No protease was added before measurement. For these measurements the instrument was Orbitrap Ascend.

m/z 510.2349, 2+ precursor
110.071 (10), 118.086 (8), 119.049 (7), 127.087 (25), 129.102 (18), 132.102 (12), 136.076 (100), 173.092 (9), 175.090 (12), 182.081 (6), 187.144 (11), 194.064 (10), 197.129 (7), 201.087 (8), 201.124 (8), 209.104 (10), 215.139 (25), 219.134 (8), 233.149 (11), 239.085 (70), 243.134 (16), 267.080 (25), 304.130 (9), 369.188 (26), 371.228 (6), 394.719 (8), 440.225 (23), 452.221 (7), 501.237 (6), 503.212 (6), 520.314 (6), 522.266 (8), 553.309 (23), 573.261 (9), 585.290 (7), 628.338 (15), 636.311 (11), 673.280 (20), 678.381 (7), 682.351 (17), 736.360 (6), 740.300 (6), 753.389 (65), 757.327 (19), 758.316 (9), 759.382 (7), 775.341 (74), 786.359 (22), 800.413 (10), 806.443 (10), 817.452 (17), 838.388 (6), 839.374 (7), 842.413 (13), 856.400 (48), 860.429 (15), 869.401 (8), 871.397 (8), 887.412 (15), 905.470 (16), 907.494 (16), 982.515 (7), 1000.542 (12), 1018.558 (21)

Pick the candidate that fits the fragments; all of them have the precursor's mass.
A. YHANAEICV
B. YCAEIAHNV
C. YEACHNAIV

Which one? B, YCAEIAHNV. Matching the b and y ions to the spectrum gives 2 for A, 8 for B and 3 for C.

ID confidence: very high
Peak identities: Imm-Y at 136.08; a2 at 239.09; y7 at 753.39; y8 at 856.40; y3 at 369.19; b2 at 267.08; y4 at 440.23; y5 at 553.31; y6 at 682.35; int. EI at 243.13; int. AH at 209.10; Imm-H at 110.07; int. AE-CO at 173.09; int. AE at 201.09; y1 at 118.09; y8-NH3 at 839.37; y7-NH3 at 736.36; y8-H2O at 838.39
Apparently also in the isolation window: ITQGTPLKY (2+, m/z 510.79): y1 at 182.08; b2 at 215.14; y4 at 520.31; y6 at 678.38; y7 at 806.44; y8 at 907.49